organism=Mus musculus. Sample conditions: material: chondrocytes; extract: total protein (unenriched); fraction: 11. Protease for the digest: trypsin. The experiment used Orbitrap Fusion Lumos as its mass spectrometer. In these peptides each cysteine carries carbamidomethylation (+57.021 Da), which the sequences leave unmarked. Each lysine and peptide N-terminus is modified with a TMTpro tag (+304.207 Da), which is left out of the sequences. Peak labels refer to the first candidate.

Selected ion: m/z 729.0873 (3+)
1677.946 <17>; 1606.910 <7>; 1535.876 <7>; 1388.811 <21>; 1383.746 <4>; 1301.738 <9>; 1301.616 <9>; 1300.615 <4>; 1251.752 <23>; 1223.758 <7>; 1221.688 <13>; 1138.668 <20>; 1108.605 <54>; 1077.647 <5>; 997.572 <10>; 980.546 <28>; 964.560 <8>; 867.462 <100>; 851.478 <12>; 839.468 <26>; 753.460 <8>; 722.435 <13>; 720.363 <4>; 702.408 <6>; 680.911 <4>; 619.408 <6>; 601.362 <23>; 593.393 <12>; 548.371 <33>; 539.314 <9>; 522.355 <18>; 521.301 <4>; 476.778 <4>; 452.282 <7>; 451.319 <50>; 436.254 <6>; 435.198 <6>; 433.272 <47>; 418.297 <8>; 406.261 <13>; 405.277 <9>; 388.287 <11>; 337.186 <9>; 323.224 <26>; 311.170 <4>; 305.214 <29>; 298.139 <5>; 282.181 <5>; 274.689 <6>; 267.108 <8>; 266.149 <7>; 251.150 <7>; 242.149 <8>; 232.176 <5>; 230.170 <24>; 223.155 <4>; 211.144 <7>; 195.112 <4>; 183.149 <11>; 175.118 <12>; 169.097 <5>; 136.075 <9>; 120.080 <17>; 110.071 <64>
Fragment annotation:
y1 +K 451.319
y2 +A 522.355
y3 +A 593.393
y4 +E 722.435
y5 +E 851.478
y6 +L 964.560
y7 +L 1077.647
b1 +Q 433.272
b3 +PA 601.362
b5 +EH 867.462
b6 +L 980.546
b7 +Q 1108.605
b8 +L 1221.688
a1 405.277
a5 839.468
internal PA 169.097
internal HL-28 223.155
internal LQ 242.149
internal HL 251.150
internal EH 267.108
internal PAE 298.139
internal PAEH 435.198
imm H 110.071
whole tag 305.214
Putative peptide: QPAEHLQLLEEAAK 99%
Modified residues: only the fixed ones; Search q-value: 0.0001; Measured neutral mass: 2184.240 Da; Order not fixed by the main ion series: P2-A3, E4-H5